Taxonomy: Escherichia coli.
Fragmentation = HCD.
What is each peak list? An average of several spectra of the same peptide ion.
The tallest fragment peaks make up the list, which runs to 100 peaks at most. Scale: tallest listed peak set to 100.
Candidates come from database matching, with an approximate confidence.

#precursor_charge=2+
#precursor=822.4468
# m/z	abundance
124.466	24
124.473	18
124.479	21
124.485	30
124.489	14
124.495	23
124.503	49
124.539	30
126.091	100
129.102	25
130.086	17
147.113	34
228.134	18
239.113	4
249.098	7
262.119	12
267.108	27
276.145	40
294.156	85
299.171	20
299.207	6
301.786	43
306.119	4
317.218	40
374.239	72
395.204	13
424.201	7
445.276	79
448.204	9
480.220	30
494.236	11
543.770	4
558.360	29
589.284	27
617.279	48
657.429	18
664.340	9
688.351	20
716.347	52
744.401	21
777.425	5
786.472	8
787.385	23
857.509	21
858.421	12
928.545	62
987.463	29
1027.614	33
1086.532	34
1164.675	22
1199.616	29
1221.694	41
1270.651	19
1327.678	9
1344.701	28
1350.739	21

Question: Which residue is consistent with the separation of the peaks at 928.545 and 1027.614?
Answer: The two peaks differ by 99.069; this matches valine (V), residue mass 99.068.

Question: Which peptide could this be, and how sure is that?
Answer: GVHEGHVAAEVIAGK(ac)K
Match probability: 0.99

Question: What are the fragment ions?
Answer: 126.09 [immonium K(ac)-NH3]; 129.10 [a2]; 130.09 [y1-NH3]; 147.11 [y1]; 228.13 [int GK(ac)]; 239.11 [int HE-CO]; 249.10 [int HE-H2O]; 267.11 [int HE]; 276.15 [b3-H2O]; 294.16 [b3]; 299.17 [int AGK(ac)]; 299.21 [y2-H2O]; 317.22 [y2]; 374.24 [y3]; 445.28 [y4]; 480.22 [b5]; 494.24 [b10++]; 543.77 [b11++]; 558.36 [y5]; 589.28 [a6]; 617.28 [b6]; 657.43 [y6]; 664.34 [b14++]; 688.35 [a7]; 716.35 [b7]; 744.40 [y14++]; 786.47 [y7]; 787.39 [b8]; 857.51 [y8]; 858.42 [b9]; 928.55 [y9]; 987.46 [b10]; 1027.61 [y10]; 1086.53 [b11]; 1164.68 [y11]; 1199.62 [b12]; 1221.69 [y12]; 1270.65 [b13]; 1327.68 [b14]; 1350.74 [y13]

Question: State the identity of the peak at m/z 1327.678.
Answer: The ion b14 accounts for m/z 1327.678: the first 14 residues (GVHEGHVAAEVIAG), charge 1+.